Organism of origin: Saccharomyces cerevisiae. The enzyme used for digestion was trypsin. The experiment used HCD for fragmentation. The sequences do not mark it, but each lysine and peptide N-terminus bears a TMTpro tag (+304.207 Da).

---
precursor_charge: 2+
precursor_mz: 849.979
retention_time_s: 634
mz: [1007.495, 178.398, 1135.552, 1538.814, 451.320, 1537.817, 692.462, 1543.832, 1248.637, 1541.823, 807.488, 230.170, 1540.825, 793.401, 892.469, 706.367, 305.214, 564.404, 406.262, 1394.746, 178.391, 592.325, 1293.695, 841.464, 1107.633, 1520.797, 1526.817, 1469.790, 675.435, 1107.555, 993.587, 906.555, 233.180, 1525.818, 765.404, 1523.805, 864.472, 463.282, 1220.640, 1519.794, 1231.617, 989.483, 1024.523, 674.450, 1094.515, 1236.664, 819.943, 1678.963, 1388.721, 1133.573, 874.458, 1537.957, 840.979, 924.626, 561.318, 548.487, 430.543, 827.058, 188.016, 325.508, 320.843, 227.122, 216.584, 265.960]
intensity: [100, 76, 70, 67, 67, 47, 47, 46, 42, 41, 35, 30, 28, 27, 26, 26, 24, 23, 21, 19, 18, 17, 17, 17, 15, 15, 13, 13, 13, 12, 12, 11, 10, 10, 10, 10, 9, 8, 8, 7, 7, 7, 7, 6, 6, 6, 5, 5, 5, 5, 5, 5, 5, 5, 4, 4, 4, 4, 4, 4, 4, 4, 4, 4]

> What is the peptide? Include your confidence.
TGENSVDQIK (prob. 99%)

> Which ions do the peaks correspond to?
- 451.320: y1
- 564.404: y2
- 692.462: y3
- 807.488: y4
- 906.555: y5
- 993.587: y6
- 1107.633: y7
- 1236.664: y8
- 1293.695: y9
- 406.262: b1
- 463.282: b2
- 592.325: b3
- 706.367: b4
- 793.401: b5
- 892.469: b6
- 1007.495: b7
- 1135.552: b8
- 1248.637: b9
- 674.450: y3-H2O
- 675.435: y3-NH3
- 874.458: b6-H2O
- 989.483: b7-H2O
- 1231.617: b9-NH3
- 765.404: a5
- 864.472: a6
- 1107.555: a8
- 1220.640: a9
- 840.979: p-H2O++
- 841.464: p-NH3++
- 305.214: tag ion